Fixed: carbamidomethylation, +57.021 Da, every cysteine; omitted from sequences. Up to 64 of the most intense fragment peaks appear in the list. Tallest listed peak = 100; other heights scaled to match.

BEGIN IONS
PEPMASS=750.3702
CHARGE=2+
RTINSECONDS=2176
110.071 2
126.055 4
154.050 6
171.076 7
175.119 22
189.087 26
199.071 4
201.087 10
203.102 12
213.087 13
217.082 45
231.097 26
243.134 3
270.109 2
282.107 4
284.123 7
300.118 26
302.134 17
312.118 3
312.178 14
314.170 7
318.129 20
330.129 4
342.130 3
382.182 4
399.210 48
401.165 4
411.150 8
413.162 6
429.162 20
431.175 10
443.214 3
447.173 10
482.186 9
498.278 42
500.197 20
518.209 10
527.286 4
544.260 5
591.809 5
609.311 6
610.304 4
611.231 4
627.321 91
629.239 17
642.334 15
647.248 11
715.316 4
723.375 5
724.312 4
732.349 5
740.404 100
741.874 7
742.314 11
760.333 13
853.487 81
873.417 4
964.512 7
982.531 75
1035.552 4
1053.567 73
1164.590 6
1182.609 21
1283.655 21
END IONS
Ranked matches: {"SETEAELIEVSHR": "firm, 99%"}
Modifications: none
Molecular formula: C62H102N18O25
Calculated monoisotopic mass: 1498.7264 Da
Error: -0.3 ppm
Intensity explained: 91%
Protein match: Metallophosphoesterase 1 (MPPE1, Q53F39)
Position in protein: 208-220
Taxon: Homo sapiens
Measured neutral mass: 1498.726 Da
Stretches of unproven order: S1-E2
Peak annotations: Imm-H 110.071 | y1 175.119 | a2 189.087 | b2-H2O 199.071 | int(EA) 201.087 | int(ET-CO) 203.102 | int(ET-H2O) 213.087 | b2 217.082 | int(ET) 231.097 | int(EL) 243.134 | int(TEA-H2O) 284.123 | b3-H2O 300.118 | int(TEA) 302.134 | int(EAE-H2O) 312.118 | y2 312.178 | int(AEL) 314.170 | b3 318.129 | int(EAE) 330.129 | y3-NH3 382.182 | y3 399.210 | b4-H2O 429.162 | int(ETEA) 431.175 | int(EAEL) 443.214 | b4 447.173 | y4 498.278 | b5-H2O 500.197 | b5 518.209 | y9++ 527.286 | y10++ 591.809 | y5-H2O 609.311 | y5 627.321 | b6-H2O 629.239 | y11++ 642.334 | b6 647.248 | y6-NH3 723.375 | y6 740.404 | b7 760.333 | y7 853.487 | b8 873.417 | y8-H2O 964.512 | y8 982.531 | y9-H2O 1035.552 | y9 1053.567 | y10-H2O 1164.590 | y10 1182.609 | y11 1283.655

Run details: Source species: Homo sapiens. The data were collected using HCD fragmentation.